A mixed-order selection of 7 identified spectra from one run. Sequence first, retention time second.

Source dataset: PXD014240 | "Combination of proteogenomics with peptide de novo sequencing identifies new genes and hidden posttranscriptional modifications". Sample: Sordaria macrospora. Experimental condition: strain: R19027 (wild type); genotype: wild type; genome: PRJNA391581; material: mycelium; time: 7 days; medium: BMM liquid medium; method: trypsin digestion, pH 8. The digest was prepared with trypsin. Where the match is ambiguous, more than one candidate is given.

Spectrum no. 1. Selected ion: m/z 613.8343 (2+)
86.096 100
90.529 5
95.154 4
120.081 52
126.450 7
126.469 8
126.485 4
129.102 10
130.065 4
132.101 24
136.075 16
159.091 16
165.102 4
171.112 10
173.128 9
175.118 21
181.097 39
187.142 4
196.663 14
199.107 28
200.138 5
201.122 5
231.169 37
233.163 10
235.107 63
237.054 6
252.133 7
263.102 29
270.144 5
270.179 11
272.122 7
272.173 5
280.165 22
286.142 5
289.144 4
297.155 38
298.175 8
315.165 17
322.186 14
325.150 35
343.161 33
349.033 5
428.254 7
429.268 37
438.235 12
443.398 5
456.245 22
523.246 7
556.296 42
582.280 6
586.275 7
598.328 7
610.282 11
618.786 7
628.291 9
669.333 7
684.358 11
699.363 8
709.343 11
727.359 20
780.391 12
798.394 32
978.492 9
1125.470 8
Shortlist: {"EGGVLGDVAPTVL": "99%"}
Matched peaks: 86.10 imm. L/I, 132.10 y_1, 231.17 y_2, 252.13 APT-H2O internal, 270.14 APT internal, 270.18 GVL internal, 272.12 GDV internal, 280.17 PTV-H2O internal, 298.18 PTV internal, 315.17 a_4, 325.15 b_4-H2O, 343.16 b_4, 429.27 y_4, 438.24 b_5-H2O, 456.25 b_5, 610.28 b_7-H2O, 628.29 b_7, 699.36 a_8, 709.34 b_8-H2O, 727.36 b_8, 780.39 b_9-H2O, 798.39 b_9, 978.49 b_11-H2O
Recorded at 83.8 min

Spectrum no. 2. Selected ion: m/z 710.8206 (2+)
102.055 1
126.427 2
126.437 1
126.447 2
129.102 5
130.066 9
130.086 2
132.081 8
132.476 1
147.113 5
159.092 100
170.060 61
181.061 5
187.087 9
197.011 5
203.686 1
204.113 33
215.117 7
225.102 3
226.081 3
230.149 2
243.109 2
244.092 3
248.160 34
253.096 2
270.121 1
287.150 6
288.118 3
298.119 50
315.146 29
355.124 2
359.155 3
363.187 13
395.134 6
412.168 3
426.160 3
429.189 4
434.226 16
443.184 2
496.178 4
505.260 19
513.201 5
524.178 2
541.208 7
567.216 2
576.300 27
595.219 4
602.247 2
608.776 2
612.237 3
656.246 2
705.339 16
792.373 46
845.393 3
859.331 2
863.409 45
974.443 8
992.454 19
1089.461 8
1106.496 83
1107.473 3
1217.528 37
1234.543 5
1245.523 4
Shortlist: {"WQNEASEAAAN(+0.98)TK": "99%"}
Matched peaks: 102.06 imm. E, 129.10 y_1-H2O, 130.09 y_1-NH3, 147.11 y_1, 159.09 imm. W, 226.08 NE-H2O internal, 230.15 y_2-H2O, 243.11 QN internal, 244.09 NE internal, 248.16 y_2, 287.15 a_2, 288.12 EAS internal, 298.12 b_2-NH3, 315.15 b_2, 359.16 ASEA internal, 363.19 y_3, 429.19 b_3, 434.23 y_4, 505.26 y_5, 541.21 b_4-NH3, 576.30 y_6, 608.78 y_12-H2O²⁺, 612.24 b_5-NH3, 705.34 y_7, 792.37 y_8, 845.39 y_9-H2O, 863.41 y_9, 974.44 y_10-H2O, 992.45 y_10, 1089.46 y_11-NH3, 1106.50 y_11, 1217.53 y_12-NH3, 1234.54 y_12
Recorded at 16.2 min

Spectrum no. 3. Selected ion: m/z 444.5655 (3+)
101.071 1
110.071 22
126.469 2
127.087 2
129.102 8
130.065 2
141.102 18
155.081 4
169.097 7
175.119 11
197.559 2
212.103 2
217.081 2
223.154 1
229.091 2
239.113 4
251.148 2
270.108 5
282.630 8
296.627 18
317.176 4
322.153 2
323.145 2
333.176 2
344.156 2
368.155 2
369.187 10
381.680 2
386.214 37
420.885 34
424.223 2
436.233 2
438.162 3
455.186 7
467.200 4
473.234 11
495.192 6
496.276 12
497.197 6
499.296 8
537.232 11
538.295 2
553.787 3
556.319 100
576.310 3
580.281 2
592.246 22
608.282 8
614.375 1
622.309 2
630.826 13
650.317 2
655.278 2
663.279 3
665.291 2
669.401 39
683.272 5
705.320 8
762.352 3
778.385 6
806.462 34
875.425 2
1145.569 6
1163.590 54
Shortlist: {"APGDGQHLGLPNR": "99%"}
Matched peaks: 101.07 imm. Q, 110.07 imm. H, 127.09 PG-CO internal, 141.10 a_2, 155.08 PG internal, 169.10 b_2, 175.12 y_1, 212.10 PN internal, 223.15 HL-CO internal, 251.15 HL internal, 270.11 PGD internal, 323.15 GQH internal, 369.19 y_3-NH3, 386.21 y_3, 420.89 y_12³⁺, 436.23 GQHL internal, 455.19 PGDGQ internal, 496.28 y_9²⁺, 499.30 y_4, 553.79 y_10²⁺, 556.32 y_5, 592.25 PGDGQH internal, 622.31 y_12-NH3²⁺, 630.83 y_12²⁺, 663.28 b_7, 669.40 y_6, 806.46 y_7, 1145.57 y_11-H2O, 1163.59 y_11
Recorded at 22.4 min

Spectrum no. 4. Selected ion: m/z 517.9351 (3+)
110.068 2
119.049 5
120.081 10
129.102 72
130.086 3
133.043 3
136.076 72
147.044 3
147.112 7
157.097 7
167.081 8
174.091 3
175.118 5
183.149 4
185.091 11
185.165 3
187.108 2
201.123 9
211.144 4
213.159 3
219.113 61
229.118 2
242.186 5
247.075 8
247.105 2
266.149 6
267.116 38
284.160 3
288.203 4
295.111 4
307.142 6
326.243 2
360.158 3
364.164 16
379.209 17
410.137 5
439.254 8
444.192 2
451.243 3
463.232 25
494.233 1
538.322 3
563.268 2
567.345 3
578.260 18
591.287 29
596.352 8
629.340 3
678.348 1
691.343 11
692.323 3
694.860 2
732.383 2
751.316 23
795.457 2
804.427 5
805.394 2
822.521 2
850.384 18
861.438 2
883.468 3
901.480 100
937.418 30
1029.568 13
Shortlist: {"YMDIKPLLDVGC(+57.02)K": "99%"}
Matched peaks: 129.10 y_1-H2O, 130.09 y_1-NH3, 133.04 imm. C(cam), 136.08 imm. Y, 147.11 y_1, 157.10 VG internal, 183.15 PL-CO internal, 201.12 DI-CO internal, 211.14 PL internal, 229.12 DI internal, 242.19 IK internal, 247.08 MD internal, 267.12 a_2, 295.11 b_2, 307.14 y_2, 360.16 MDI internal, 364.16 y_3, 410.14 b_3, 439.25 PLLD internal, 451.24 y_8²⁺, 463.23 y_4, 538.32 PLLDV internal, 578.26 y_5, 629.34 y_11²⁺, 691.34 y_6, 694.86 y_12²⁺, 804.43 y_7, 883.47 y_8-H2O, 901.48 y_8, 1029.57 y_9
Recorded at 58.8 min

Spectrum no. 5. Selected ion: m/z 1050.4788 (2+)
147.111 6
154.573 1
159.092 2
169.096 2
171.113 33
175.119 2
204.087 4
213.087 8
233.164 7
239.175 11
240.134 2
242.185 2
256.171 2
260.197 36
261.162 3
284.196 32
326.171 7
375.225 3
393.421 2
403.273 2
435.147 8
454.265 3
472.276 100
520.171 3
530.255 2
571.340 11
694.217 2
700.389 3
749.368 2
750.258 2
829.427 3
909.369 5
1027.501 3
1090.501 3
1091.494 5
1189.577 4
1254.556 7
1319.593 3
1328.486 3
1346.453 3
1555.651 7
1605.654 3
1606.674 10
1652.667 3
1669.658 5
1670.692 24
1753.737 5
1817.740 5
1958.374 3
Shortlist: {"VALFNGDEYN(+0.98)M(+15.99)EEVPDLK": "98%"}
Matched peaks: 147.11 y_1, 171.11 b_2, 213.09 PD internal, 242.19 y_2-H2O, 260.20 y_2, 284.20 b_3, 326.17 EVP internal, 375.23 y_3, 454.27 y_4-H2O, 472.28 y_4, 571.34 y_5, 700.39 y_6, 829.43 y_7, 1091.49 y_9, 1254.56 y_10, 1319.59 y_11-CH4SO, 1555.65 y_13, 1652.67 y_14-NH3, 1669.66 y_14
Recorded at 74.3 min

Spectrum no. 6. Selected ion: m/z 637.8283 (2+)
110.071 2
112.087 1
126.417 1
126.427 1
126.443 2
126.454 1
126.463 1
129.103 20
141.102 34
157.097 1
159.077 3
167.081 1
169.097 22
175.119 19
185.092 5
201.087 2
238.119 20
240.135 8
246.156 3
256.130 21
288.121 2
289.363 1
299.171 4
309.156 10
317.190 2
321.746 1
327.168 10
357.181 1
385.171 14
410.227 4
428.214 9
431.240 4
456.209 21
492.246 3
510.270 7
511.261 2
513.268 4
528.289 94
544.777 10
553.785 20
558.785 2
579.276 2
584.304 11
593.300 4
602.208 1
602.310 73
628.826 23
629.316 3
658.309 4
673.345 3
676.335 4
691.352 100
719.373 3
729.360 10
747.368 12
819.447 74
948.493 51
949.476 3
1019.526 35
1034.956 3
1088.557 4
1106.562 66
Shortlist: {"APSAEKYPNAAR": "99%"}
Matched peaks: 112.09 imm. R-NH3, 141.10 a_2, 157.10 PS-CO internal, 159.08 SA internal, 167.08 PS-H2O internal, 169.10 b_2, 175.12 y_1, 185.09 PS internal, 201.09 AE internal, 238.12 b_3-H2O, 246.16 y_2, 256.13 b_3, 288.12 SAE internal, 299.17 a_4, 309.16 b_4-H2O, 317.19 y_3, 327.17 b_4, 385.17 PSAE internal, 410.23 y_7²⁺, 428.21 a_5, 431.24 y_4, 456.21 b_5, 492.25 AEKY internal, 510.27 y_9²⁺, 511.26 y_5-NH3, 513.27 PSAEK internal, 528.29 y_5, 544.78 y_10-H2O²⁺, 553.79 y_10²⁺, 584.30 b_6, 593.30 y_11-H2O²⁺, 602.31 y_11²⁺, 628.83 precursor-H2O²⁺, 629.32 precursor-NH3²⁺, 676.34 PSAEKY internal, 691.35 y_6, 719.37 a_7, 729.36 b_7-H2O, 747.37 b_7, 819.45 y_7, 948.49 y_8, 1019.53 y_9, 1088.56 y_10-H2O, 1106.56 y_10
Recorded at 4.9 min

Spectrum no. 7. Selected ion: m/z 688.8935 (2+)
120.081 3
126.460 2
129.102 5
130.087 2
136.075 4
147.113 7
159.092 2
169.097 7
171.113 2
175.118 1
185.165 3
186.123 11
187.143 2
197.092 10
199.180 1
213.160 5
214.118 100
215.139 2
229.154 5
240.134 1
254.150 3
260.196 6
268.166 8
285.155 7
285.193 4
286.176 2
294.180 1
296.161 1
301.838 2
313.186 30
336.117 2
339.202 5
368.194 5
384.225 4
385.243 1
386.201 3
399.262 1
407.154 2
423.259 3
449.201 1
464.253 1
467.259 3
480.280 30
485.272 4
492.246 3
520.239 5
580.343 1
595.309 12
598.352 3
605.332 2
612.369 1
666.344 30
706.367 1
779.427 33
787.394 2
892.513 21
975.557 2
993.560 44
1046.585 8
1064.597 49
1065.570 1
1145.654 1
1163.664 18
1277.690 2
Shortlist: {"VNVATLIADGYLK": "99%"}
Matched peaks: 129.10 y_1-H2O, 130.09 y_1-NH3, 136.08 imm. Y, 147.11 y_1, 171.11 VA internal, 186.12 a_2, 187.14 TL-CO internal, 197.09 b_2-NH3, 214.12 b_2, 215.14 TL internal, 260.20 y_2, 268.17 ATL-H2O internal, 285.16 NVA internal, 285.19 a_3, 286.18 ATL internal, 296.16 b_3-NH3, 313.19 b_3, 336.12 DGY internal, 384.23 b_4, 385.24 VATL internal, 386.20 NVAT internal, 399.26 ATLI internal, 407.15 ADGY internal, 423.26 y_3, 449.20 DGYL internal, 467.26 b_5-H2O, 480.28 y_4, 485.27 b_5, 580.34 b_6-H2O, 595.31 y_5, 598.35 b_6, 666.34 y_6, 779.43 y_7, 892.51 y_8, 975.56 y_9-H2O, 993.56 y_9, 1046.59 y_10-H2O, 1064.60 y_10, 1145.65 y_11-H2O, 1163.66 y_11
Recorded at 73.8 min